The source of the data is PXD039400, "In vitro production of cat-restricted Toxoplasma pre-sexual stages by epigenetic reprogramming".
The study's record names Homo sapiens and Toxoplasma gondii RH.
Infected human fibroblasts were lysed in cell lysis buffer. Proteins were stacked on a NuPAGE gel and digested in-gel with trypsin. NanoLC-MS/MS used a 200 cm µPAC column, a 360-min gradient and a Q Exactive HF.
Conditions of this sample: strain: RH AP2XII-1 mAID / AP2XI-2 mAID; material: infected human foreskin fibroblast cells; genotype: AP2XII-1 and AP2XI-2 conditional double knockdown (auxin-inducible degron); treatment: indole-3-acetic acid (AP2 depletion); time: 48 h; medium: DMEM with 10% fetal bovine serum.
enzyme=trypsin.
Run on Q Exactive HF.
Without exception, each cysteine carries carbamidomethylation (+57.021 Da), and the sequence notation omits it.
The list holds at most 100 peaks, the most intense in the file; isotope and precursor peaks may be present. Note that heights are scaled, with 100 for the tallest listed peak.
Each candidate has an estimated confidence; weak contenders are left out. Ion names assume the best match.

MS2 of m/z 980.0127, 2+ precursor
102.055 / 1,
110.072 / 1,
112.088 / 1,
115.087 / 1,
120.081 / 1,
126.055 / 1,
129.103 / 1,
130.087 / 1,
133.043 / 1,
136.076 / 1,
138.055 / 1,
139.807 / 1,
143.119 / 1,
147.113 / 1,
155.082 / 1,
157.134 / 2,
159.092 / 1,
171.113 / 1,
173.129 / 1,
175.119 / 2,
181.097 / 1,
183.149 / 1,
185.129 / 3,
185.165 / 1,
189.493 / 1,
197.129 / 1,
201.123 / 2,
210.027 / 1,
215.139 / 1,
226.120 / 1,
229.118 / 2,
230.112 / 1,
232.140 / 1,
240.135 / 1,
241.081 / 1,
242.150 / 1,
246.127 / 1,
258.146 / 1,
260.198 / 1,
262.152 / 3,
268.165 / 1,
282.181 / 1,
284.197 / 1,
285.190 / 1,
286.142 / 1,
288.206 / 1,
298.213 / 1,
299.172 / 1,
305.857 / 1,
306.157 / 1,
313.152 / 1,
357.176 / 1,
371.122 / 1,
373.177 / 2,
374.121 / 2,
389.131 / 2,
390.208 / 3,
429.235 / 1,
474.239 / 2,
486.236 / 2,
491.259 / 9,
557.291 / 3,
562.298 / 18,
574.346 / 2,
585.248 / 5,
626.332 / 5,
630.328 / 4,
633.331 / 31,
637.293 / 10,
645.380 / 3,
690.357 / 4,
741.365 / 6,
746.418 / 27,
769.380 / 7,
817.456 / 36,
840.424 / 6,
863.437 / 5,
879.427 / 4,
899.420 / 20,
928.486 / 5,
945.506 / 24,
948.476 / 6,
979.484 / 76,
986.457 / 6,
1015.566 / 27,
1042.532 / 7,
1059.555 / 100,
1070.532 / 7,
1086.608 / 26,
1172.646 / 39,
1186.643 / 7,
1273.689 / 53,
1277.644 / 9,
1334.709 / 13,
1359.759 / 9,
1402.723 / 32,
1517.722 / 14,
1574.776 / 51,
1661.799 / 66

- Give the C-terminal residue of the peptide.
  R, arginine.

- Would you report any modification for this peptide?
  No, nothing to report.

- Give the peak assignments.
    102.06 E immonium
  112.09 R-NH3 immonium
  157.13 a2+
  173.13 internal LS-CO
  175.12 y1+
  185.13 b2+
  197.13 internal TL-H2O
  201.12 internal LS
  215.14 internal TL
  230.11 internal TQ
  240.14 internal LSG-H2O
  258.15 internal LSG
  262.15 y2+
  298.21 b3+
  389.13 internal SGDE
  390.21 y3+
  474.24 y4-NH3+
  491.26 y4+
  557.29 b6+
  562.30 y5+
  633.33 y6+
  746.42 y7+
  769.38 b8-H2O+
  817.46 y8+
  879.43 y17-NH3++
  928.49 y9-NH3+
  945.51 y9+
  1042.53 y10-NH3+
  1059.56 y10+
  1172.65 y11+
  1273.69 y12+
  1402.72 y13+
  1574.78 y15+
  1661.80 y16+

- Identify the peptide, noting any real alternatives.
  ALLSGDETLNQALAATQSR
Confidence in the match: almost certain